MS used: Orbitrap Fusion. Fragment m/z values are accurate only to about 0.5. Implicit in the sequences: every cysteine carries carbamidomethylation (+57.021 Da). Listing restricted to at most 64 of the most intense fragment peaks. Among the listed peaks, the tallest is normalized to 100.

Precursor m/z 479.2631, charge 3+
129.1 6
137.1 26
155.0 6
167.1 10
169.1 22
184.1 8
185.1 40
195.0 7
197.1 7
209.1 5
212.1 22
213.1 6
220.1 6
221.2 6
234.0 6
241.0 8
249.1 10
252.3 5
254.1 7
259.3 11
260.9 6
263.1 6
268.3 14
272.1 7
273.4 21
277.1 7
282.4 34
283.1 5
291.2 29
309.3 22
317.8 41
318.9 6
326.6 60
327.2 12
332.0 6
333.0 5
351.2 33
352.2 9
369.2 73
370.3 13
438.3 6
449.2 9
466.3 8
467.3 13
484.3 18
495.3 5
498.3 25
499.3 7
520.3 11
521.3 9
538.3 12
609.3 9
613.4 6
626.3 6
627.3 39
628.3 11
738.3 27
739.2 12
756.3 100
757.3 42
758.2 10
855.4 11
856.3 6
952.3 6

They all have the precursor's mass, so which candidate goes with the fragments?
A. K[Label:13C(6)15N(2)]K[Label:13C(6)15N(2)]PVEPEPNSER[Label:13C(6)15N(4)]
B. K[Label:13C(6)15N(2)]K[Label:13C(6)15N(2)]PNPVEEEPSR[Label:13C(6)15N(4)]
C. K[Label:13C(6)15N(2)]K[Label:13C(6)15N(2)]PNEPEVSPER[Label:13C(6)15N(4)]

Choice B (K[Label:13C(6)15N(2)]K[Label:13C(6)15N(2)]PNPVEEEPSR[Label:13C(6)15N(4)]). Tally of matched b and y ions: 6 for A, 13 for B and 9 for C.

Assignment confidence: confident
Peak assignments:
b(2)++ or y(2)++ 137.1
y(1)-H2O 167.1
y(1) 185.1
y(2)-H2O 254.1
y(2) 272.1
b(5)++ 291.2
y(3) 369.2
b(4)-H2O 466.3
b(4)-NH3 467.3
b(4) 484.3
y(4) 498.3
y(4) 13C 499.3
y(5)-H2O 609.3
b(11)++ 626.3
y(5) 627.3
y(5) 13C 628.3
y(6) 756.3
y(6) 13C 757.3
y(7) 855.4
y(7) 13C 856.3
y(8) 952.3